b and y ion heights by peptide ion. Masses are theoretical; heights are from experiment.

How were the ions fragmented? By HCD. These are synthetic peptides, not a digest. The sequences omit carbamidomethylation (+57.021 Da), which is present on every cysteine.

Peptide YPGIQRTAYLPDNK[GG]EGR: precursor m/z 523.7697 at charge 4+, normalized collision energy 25
175.119 3 y1
232.140 32 y2
261.123 14 b2
302.164 22 y4++
318.145 4 b3
359.186 28 y5++
361.183 81 y3
408.722 2 b7++
431.229 3 b4
444.240 23 b8++
465.225 66 y7++
521.767 8 y8++
525.772 24 b9++
554.617 6 y13+++
559.287 3 b5
577.965 12 b14+++
582.314 40 b10++
592.311 6 y14+++
603.321 18 y4
611.318 42 y15+++
620.979 5 b15+++
643.669 100 y16+++
688.354 27 b12++
689.341 6 y11++
717.364 13 y5
745.375 8 b13++
831.421 2 y13++
832.391 12 y6
887.473 12 b8
916.474 2 y15++
929.444 41 y7
1050.537 8 b9
1163.621 10 b10

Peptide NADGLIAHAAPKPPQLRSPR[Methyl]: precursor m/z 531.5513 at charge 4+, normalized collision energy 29
186.087 19 b2
301.114 3 b3
322.194 2 y8+++
358.136 1 b4
482.788 9 y8++
490.288 13 y13+++
513.967 24 y14+++
532.295 6 b16+++
551.662 31 y15+++
589.356 7 y16+++
595.362 28 y10++
608.364 45 y17+++
630.880 18 y11++
646.706 100 y18+++
666.399 21 y12++
670.385 18 y19+++
734.928 13 y13++
770.447 10 y14++
826.989 2 y15++

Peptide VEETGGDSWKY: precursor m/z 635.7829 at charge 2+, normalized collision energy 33
182.081 22 y1
229.118 100 b2
310.176 42 y2
358.161 13 b3
459.209 3 b4
496.255 12 y3
583.287 17 y4
688.278 2 b7
698.314 6 y5
755.336 11 y6
812.357 33 y7
913.405 37 y8
1042.448 43 y9
1171.490 14 y10

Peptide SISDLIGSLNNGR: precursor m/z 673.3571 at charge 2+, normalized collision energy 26
201.123 11 b2
232.140 2 y2
288.155 4 b3
346.183 2 y3
403.182 13 b4
415.728 1 y8++
460.226 9 y4
516.266 18 b5
573.310 9 y5
629.350 5 b6
660.342 14 y6
686.372 2 b7
717.364 100 y7
830.448 40 y8
943.532 7 y9
1058.559 5 y10
1145.591 18 y11

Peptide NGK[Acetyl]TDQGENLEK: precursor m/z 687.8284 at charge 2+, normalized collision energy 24
147.113 10 y1
276.155 14 y2
342.177 73 b3
389.239 6 y3
443.225 13 b4
503.282 13 y4
558.252 6 b5
602.296 23 y10++
630.807 13 y11++
632.325 5 y5
686.310 4 b6
689.346 27 y6
817.405 17 y7
872.374 1 b8
932.432 41 y8
986.417 2 b9
1033.480 100 y9
1099.501 5 b10
1203.585 4 y10
1228.544 4 b11

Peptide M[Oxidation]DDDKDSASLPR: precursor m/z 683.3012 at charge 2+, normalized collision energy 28
175.119 34 y1
263.070 31 b2
272.172 71 y2
378.097 44 b3
385.256 18 y3
437.243 22 y8++
472.288 31 y4
493.124 39 b4
494.757 33 y9++
543.325 23 y5
552.270 71 y10++
609.784 19 y11++
630.357 82 y6
736.245 40 b6
745.384 100 y7
873.479 41 y8
988.506 27 y9
1094.431 17 b10
1103.533 19 y10
1218.560 20 y11

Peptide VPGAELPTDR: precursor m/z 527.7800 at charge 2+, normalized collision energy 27
175.119 2 y1
197.128 4 b2
325.187 2 b4
454.230 1 b5
478.246 100 y9++
488.246 12 y4
567.314 2 b6
601.330 5 y5
730.373 6 y6
801.410 3 y7
858.432 17 y8
955.484 4 y9

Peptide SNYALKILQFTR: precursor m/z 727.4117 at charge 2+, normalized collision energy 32
175.119 24 y1
202.082 67 b2
276.167 7 y2
365.146 57 b3
423.235 12 y3
436.183 24 b4
453.282 10 y7++
509.824 5 y8++
545.343 12 y9++
549.267 7 b5
551.294 29 y4
626.874 19 y10++
664.378 69 y5
683.896 10 y11++
777.462 100 y6
790.446 10 b7
903.530 5 b8
905.557 93 y7
1018.641 57 y8
1089.678 50 y9
1252.741 14 y10

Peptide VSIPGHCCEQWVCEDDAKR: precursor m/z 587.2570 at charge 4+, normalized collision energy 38
175.119 31 y1
187.108 18 b2
187.629 2 y3++
302.656 2 y5++
303.214 4 y2
367.177 1 y6++
374.251 32 y3
447.193 15 y7++
489.278 25 y4
496.727 2 y8++
591.325 1 b6
604.305 25 y5
733.348 29 y6
878.348 2 y13++
893.378 100 y7
975.388 4 y15++
992.447 36 y8
1023.914 4 y16++
1178.526 11 y9
1306.584 1 y10